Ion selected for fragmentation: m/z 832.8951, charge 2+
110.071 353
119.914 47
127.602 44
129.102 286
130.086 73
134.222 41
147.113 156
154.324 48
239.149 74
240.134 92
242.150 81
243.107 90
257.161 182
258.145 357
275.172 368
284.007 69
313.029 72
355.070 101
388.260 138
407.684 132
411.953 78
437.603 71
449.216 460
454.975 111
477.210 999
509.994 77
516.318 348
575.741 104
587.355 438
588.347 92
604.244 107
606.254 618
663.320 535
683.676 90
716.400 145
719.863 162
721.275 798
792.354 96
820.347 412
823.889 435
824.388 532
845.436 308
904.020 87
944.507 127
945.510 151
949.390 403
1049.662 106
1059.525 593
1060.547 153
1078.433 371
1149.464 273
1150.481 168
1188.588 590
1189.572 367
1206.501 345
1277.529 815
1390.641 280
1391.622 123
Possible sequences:
* (pyro)-QDLHEDVEEAGALQK	99%
Chemical formula: C70H109N19O28; Monoisotopic mass: 1663.7689 Da; Precursor error: +4.0 ppm; Matched intensity: 81%; Bond coverage: 13 of 14; Measured neutral mass: 1663.776 Da; Order taken from the database: Q1-D2
Annotated peaks: b4 at 477.21; b12 at 1277.53; b6 at 721.28; b5 at 606.25; y10 at 1059.53; y11 at 1188.59; y12(2+) at 663.32; prec-NH3(2+) at 824.39; a4 at 449.22; y6 at 587.36; prec-H2O(2+) at 823.89; b7 at 820.35; b8 at 949.39; b9 at 1078.43; y2 at 275.17; y2-NH3 at 258.15; Imm-H at 110.07; y5 at 516.32; b11 at 1206.50; y8 at 845.44; y1-H2O at 129.10; b10 at 1149.46; y2-H2O at 257.16; y13(2+) at 719.86; y1 at 147.11; y9+i at 945.51; y7 at 716.40; y3 at 388.26; y9 at 944.51; a7 at 792.35; LQ internal at 242.15; y1-NH3 at 130.09

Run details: Sample source (organism): Homo sapiens. The technique used to fragment the peptides was HCD.